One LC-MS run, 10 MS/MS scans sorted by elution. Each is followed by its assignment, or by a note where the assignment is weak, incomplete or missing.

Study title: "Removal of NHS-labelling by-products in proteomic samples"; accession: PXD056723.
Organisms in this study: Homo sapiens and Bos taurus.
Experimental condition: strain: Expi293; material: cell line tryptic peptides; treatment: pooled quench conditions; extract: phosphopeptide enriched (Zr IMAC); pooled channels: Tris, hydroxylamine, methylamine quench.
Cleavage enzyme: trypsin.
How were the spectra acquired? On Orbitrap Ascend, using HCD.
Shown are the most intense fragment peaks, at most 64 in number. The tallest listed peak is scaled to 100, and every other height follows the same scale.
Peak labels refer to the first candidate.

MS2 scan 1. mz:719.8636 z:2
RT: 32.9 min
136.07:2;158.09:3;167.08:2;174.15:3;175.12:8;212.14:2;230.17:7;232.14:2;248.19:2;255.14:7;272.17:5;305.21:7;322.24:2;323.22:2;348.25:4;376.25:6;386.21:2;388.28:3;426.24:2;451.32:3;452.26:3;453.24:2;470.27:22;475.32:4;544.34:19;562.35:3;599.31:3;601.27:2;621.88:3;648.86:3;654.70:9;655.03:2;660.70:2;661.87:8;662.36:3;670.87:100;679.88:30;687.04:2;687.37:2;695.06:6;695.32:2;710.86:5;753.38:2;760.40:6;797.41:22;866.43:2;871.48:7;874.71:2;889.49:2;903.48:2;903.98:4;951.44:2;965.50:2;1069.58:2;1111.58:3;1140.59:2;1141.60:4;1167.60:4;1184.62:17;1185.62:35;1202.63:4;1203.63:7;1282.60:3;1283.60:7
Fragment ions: 158.09 (y1-NH3), 175.12 (y1), 255.14 (y2-NH3), 272.17 (y2), 305.21 (tag ion), 348.25 (a1), 376.25 (b1), 452.26 (y4-H2O), 453.24 (y4-NH3), 470.27 (y4), 475.32 (b2), 544.34 (b3-H3PO4), 599.31 (y5), 670.87 (parent-H3PO4++), 710.86 (parent-H2O++), 797.41 (y7), 866.43 (y8-H3PO4), 871.48 (b6-H3PO4), 951.44 (b6-H2O), 965.50 (y9-H3PO4), 1069.58 (b8-H3PO4)
Interpretation: [TMTpro]-AVS[Phospho]PTEPTPR
Confidence: 99%
Mods: a TMTpro tag on the N-terminus and phosphorylation on S3
Calculated mass: 1437.7190 Da
Matched intensity: 52%
Precursor neutral mass: 1437.713 Da

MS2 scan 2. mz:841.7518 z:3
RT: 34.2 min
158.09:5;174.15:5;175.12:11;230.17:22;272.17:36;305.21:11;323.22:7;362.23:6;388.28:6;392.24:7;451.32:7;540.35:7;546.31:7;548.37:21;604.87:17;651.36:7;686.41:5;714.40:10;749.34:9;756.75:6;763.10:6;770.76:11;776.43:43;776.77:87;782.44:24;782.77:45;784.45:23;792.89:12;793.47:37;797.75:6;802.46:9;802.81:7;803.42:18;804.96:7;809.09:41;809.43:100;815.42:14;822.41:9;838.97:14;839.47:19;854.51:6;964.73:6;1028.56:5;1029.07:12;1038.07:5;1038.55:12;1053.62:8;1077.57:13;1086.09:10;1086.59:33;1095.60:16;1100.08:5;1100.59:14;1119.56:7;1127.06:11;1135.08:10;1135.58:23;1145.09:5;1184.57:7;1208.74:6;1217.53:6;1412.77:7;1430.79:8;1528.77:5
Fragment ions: 158.09 (y1-NH3), 175.12 (y1), 272.17 (y2), 305.21 (tag ion), 392.24 (b1), 540.35 (b5++), 604.87 (b6++), 651.36 (y6-H3PO4), 749.34 (y6), 809.09 (parent-H3PO4+++), 809.43 (parent-H3PO4+++ iso1), 838.97 (b11-H3PO4++), 839.47 (b11-H3PO4++ iso1), 1208.74 (b6), 1217.53 (y11-H3PO4)
Interpretation: [TMTpro]-SVGK[TMTpro]VEPSSQS[Phospho]PGRS[Phospho]PR
Confidence: 75%
Could also be: [TMTpro]-SVGK[TMTpro]VEPSS[Phospho]QSPGRS[Phospho]PR, 5%; [TMTpro]-SVGK[TMTpro]VEPS[Phospho]SQSPGRS[Phospho]PR, 5%
Precursor neutral mass: 2522.234 Da

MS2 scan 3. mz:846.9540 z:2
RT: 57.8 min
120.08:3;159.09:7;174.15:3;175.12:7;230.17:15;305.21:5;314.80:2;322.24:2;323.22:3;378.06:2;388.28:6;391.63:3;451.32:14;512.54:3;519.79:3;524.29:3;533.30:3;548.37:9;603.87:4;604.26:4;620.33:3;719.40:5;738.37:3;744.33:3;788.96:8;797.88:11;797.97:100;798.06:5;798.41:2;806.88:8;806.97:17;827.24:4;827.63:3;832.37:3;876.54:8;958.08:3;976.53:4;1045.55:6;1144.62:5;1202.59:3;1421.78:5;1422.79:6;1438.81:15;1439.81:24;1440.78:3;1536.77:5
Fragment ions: 305.21 (tag ion), 451.32 (y1), 533.30 (b2), 620.33 (b3), 719.40 (b4), 797.97 (parent-H3PO4++), 876.54 (y6-H3PO4), 976.53 (b7), 1045.55 (b8-H3PO4), 1144.62 (b9-H3PO4)
Interpretation: [TMTpro]-NNSVSGLS[Phospho]VK[TMTpro]
Confidence: 95%
Mods: a TMTpro tag on the N-terminus, phosphorylation on S8 and a TMTpro tag on K10
Calculated mass: 1691.9104 Da
Matched intensity: 42%
Precursor neutral mass: 1691.893 Da

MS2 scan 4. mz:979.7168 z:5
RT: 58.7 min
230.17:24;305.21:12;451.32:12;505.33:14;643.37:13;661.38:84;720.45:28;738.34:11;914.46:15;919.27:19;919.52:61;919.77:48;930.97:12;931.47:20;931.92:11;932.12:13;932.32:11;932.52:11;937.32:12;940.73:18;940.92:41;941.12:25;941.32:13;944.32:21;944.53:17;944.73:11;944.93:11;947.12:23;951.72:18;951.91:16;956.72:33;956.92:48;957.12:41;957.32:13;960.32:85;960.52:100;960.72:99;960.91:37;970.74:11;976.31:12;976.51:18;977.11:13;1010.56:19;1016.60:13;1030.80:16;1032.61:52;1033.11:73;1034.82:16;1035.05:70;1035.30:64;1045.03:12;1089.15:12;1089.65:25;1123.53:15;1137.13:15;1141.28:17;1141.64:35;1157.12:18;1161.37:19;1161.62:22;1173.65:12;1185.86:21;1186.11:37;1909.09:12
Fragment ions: 305.21 (tag ion), 451.32 (y1), 505.33 (b2), 661.38 (b4-H3PO4), 720.45 (y4), 976.31 (parent-NH3^5), 976.51 (parent-NH3^5 iso1), 1016.60 (y8), 1032.61 (y14++), 1033.11 (y14++ iso1), 1089.15 (y15++), 1089.65 (y15++ iso1), 1123.53 (b8-H3PO4)
Interpretation: [TMTpro]-TVSS[Phospho]PPTS[Phospho]PRPGSAATVSASTSNIIPPRHQK[TMTpro]PAGAPATK[TMTpro]
Confidence: 35%
Could also be: [TMTpro]-TVS[Phospho]SPPTS[Phospho]PRPGSAATVSASTSNIIPPRHQK[TMTpro]PAGAPATK[TMTpro], 10%; something else, 55%
Precursor neutral mass: 4893.548 Da

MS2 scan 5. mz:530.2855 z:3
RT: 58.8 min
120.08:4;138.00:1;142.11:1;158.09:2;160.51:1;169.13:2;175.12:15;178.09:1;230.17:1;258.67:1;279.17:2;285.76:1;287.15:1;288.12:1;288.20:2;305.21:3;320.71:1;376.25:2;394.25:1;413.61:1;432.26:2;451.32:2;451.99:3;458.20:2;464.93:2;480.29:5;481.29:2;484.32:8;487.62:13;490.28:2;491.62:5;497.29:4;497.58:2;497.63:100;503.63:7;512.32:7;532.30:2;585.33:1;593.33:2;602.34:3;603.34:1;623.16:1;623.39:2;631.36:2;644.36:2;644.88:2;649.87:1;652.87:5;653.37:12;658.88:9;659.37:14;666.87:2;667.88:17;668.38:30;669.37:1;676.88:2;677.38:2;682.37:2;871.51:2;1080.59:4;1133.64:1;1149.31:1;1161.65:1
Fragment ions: 120.08 (Imm-F), 158.09 (y1-NH3), 175.12 (y1), 288.20 (y2), 305.21 (tag ion), 320.71 (y5++), 376.25 (b1), 394.25 (y6++), 480.29 (y8++), 484.32 (y4), 497.63 (parent-H3PO4+++), 532.30 (b3-H3PO4), 602.34 (b9-H3PO4++), 603.34 (b4-H3PO4), 623.39 (y5-NH3), 658.88 (b10-H3PO4++), 871.51 (y7-NH3)
Interpretation: [TMTpro]-ASS[Phospho]ATFRPVIR
Confidence: 55%
Could also be: [TMTpro]-AS[Phospho]SATFRPVIR, 45%
Precursor neutral mass: 1587.835 Da

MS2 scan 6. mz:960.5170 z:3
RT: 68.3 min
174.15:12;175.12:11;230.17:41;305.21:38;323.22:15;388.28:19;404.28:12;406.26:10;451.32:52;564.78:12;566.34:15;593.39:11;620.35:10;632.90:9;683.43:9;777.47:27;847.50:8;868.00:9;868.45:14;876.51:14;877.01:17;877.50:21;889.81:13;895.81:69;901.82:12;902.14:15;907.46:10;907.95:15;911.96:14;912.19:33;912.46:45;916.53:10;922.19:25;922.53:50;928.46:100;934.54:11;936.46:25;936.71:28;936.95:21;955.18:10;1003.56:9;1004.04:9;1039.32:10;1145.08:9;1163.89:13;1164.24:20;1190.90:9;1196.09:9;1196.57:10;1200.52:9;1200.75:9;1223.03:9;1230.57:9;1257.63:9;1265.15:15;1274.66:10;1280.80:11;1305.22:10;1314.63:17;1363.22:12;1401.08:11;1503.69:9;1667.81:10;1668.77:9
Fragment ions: 305.21 (tag ion), 404.28 (b1), 451.32 (y1), 564.78 (y8++), 593.39 (y3), 620.35 (b3), 632.90 (b6++), 683.43 (b7++), 777.47 (y5), 868.00 (b11-NH3++), 876.51 (b11++), 877.01 (b11++ iso1), 877.50 (b11++ iso2), 916.53 (b12-NH3++)
Interpretation: [TMTpro]-VTDK[TMTpro]VLTANSNPSS[Phospho]PSAAK[TMTpro]
Confidence: 75%
Could also be: [TMTpro]-VTDK[TMTpro]VLTANSNPS[Phospho]SPSAAK[TMTpro], 15%
Precursor neutral mass: 2878.529 Da

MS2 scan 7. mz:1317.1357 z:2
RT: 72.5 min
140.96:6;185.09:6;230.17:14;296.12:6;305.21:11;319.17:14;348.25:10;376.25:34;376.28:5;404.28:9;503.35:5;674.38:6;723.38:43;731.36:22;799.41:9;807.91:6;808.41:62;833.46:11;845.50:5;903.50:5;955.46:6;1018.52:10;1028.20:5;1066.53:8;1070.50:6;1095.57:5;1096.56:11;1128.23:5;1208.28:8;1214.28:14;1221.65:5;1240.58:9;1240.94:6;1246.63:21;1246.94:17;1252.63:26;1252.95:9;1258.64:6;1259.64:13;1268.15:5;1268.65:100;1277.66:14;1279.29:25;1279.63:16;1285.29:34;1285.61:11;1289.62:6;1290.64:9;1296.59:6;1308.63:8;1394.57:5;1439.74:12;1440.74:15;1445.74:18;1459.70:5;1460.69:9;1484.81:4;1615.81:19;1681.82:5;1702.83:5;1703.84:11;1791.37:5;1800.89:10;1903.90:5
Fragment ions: 305.21 (tag ion), 319.17 (y3), 376.28 (a1), 404.28 (b1), 503.35 (b2), 731.36 (y7), 833.46 (b5), 1096.56 (b8-H3PO4), 1268.15 (parent-H3PO4++), 1308.63 (parent-NH3++), 1439.74 (y13), 1440.74 (y13 iso1), 1702.83 (y16-H3PO4)
Interpretation: [TMTpro]-VVNTDHGS[Phospho]PEQLQIPVTDSGR
Confidence: 90%
Mods: a TMTpro tag on the N-terminus and phosphorylation on S8
Calculated mass: 2632.2819 Da
Matched intensity: 16%
Precursor neutral mass: 2632.257 Da

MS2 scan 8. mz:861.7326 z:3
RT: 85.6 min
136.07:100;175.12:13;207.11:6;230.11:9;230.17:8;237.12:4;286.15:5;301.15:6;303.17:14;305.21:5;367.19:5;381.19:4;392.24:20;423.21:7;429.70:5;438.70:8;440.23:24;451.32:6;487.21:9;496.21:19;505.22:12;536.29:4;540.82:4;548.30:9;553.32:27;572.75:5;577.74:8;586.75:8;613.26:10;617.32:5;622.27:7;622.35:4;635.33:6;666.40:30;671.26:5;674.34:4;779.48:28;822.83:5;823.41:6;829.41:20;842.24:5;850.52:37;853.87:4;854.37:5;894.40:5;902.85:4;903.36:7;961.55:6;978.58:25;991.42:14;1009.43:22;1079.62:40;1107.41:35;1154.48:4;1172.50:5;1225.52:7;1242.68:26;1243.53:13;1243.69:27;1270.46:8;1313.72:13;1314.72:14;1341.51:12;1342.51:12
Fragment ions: 136.07 (Imm-Y), 175.12 (y1), 230.11 (int TQ), 286.15 (y2-NH3), 301.15 (int TQA), 303.17 (y2), 305.21 (tag ion), 392.24 (b1), 423.21 (y3-NH3), 440.23 (y3), 536.29 (y4-NH3), 548.30 (b3-H3PO4), 553.32 (y4), 635.33 (b4-H3PO4), 666.40 (y5), 779.48 (y6), 850.52 (y7), 894.40 (b7-H3PO4), 961.55 (y8-NH3), 978.58 (y8), 1009.43 (b8-H3PO4), 1079.62 (y9), 1107.41 (b8), 1172.50 (b9-H3PO4), 1242.68 (y10), 1243.53 (b10-H3PO4), 1243.69 (y10 iso1), 1270.46 (b9), 1313.72 (y11), 1314.72 (y11 iso1), 1341.51 (b10), 1342.51 (b10 iso1)
Interpretation: [TMTpro]-SS[Phospho]SSGSDDYAYTQALLLHQR
Confidence: 45%
Could also be: [TMTpro]-SSS[Phospho]SGSDDYAYTQALLLHQR, 45%; [TMTpro]-S[Phospho]SSSGSDDYAYTQALLLHQR, 10%
Precursor neutral mass: 2582.176 Da

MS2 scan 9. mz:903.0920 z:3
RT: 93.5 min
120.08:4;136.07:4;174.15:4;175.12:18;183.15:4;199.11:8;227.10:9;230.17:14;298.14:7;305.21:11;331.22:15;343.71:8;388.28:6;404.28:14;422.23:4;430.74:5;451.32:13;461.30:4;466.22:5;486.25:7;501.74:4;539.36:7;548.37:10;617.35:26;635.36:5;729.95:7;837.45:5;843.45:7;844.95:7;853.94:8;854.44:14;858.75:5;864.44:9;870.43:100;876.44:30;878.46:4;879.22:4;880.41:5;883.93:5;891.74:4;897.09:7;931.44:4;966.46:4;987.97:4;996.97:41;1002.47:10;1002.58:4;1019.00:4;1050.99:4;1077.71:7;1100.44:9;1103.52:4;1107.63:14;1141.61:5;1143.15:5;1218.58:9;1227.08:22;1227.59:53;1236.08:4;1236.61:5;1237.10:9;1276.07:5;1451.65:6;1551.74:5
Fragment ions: 136.07 (Imm-Y), 175.12 (y1), 305.21 (tag ion), 331.22 (y2), 404.28 (b1), 617.35 (b4-H3PO4), 843.45 (b6-H3PO4), 870.43 (parent-H3PO4+++), 883.93 (y15++), 897.09 (parent-H2O+++), 966.46 (y8-NH3), 987.97 (y17-H2O++), 996.97 (y17++), 1103.52 (y20-H3PO4++), 1141.61 (b9-H3PO4), 1451.65 (y12-NH3)
Interpretation: [TMTpro]-VSGS[Phospho]PEQAVEENLSSYSLDRR
Confidence: 85%
Could also be: something else, 15%
Mods: a TMTpro tag on the N-terminus and phosphorylation on S4
Calculated mass: 2706.2823 Da
Matched intensity: 40%
Precursor neutral mass: 2706.254 Da

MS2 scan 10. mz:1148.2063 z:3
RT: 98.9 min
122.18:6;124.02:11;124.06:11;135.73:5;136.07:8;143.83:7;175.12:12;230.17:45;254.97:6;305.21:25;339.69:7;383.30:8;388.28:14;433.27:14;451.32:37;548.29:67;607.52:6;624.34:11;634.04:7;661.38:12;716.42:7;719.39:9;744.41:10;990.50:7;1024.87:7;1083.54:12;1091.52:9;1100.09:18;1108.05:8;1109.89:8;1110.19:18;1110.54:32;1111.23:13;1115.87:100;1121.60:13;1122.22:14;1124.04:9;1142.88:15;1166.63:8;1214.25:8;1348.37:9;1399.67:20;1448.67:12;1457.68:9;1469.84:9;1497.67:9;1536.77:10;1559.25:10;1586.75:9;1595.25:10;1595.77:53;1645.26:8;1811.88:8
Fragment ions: 136.07 (Imm-Y), 305.21 (tag ion), 433.27 (b1), 451.32 (y1), 548.29 (b2), 661.38 (y5++), 716.42 (a4), 744.41 (b4), 1121.60 (b7)
Interpretation: [TMTpro]-QDPVTYIS[Phospho]ETDEEDDFMC[Carbamidomethyl]K[TMTpro]K[TMTpro]
Confidence: 45%
Could also be: [TMTpro]-QDPVTYISET[Phospho]DEEDDFMC[Carbamidomethyl]K[TMTpro]K[TMTpro], 25%; [TMTpro]-QDPVT[Phospho]YISETDEEDDFMC[Carbamidomethyl]K[TMTpro]K[TMTpro], 15%; something else, 15%
Precursor neutral mass: 3441.597 Da